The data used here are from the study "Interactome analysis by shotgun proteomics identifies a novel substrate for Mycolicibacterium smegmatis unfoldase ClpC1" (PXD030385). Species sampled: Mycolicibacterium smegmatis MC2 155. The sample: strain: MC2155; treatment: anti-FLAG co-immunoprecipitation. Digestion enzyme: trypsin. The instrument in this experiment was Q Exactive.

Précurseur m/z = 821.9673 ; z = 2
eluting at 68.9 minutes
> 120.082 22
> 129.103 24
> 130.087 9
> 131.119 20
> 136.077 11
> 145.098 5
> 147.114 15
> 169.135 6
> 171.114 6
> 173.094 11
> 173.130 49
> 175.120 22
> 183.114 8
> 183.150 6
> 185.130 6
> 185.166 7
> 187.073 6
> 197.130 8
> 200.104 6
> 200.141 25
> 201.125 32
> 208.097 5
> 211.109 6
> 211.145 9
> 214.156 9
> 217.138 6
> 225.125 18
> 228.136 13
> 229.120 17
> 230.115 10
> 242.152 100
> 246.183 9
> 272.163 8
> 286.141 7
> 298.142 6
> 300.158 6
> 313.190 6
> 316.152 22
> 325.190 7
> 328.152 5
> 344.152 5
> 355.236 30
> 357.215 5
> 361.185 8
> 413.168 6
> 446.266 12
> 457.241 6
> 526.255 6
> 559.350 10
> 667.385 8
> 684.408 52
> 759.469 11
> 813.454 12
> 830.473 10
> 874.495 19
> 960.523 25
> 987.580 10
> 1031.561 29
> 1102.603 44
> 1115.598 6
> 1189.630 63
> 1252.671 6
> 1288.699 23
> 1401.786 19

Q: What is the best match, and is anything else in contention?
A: LQLVSAAFEPLLGER
Confidence: 0.99

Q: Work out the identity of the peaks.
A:
120.082,immonium F
171.114,internal LG
175.120,y1
183.150,internal PL-CO
187.073,internal GE
211.145,internal PL
214.156,a2
225.125,b2-NH3
230.115,internal SAA
242.152,b2
300.158,internal LGE
355.236,b3
361.185,y3
457.241,y4-NH3
667.385,y6-NH3
684.408,y6
813.454,y7
960.523,y8
1031.561,y9
1102.603,y10
1189.630,y11
1288.699,y12
1401.786,y13